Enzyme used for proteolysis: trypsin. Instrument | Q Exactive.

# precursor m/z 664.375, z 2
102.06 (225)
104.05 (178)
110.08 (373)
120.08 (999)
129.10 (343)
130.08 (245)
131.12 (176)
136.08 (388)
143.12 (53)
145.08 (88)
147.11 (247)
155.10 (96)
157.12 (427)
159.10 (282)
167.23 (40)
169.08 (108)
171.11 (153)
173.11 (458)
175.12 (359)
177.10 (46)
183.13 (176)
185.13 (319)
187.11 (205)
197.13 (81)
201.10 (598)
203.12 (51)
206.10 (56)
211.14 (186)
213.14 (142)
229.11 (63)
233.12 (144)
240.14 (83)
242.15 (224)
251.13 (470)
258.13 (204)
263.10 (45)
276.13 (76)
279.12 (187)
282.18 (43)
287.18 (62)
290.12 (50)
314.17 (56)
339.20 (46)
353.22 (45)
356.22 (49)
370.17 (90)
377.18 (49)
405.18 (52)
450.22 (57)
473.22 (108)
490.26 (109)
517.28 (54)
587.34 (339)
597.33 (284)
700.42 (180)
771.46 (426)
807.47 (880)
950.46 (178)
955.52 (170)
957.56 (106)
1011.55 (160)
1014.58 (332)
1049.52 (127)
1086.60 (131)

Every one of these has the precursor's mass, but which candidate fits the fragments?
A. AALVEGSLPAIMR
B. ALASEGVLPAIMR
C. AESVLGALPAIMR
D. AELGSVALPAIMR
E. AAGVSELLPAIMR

AELGSVALPAIMR (D). Matched b and y ion counts: 3 for A, 4 for B, 4 for C, 7 for D and 3 for E.

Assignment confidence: firm, 98%
Marked peaks: 102.06: Imm-E, 104.05: Imm-M, 175.12: y(1), 314.17: b(3), 587.34: y(5), 700.42: y(6), 771.46: y(7), 957.56: y(9), 1014.58: y(10)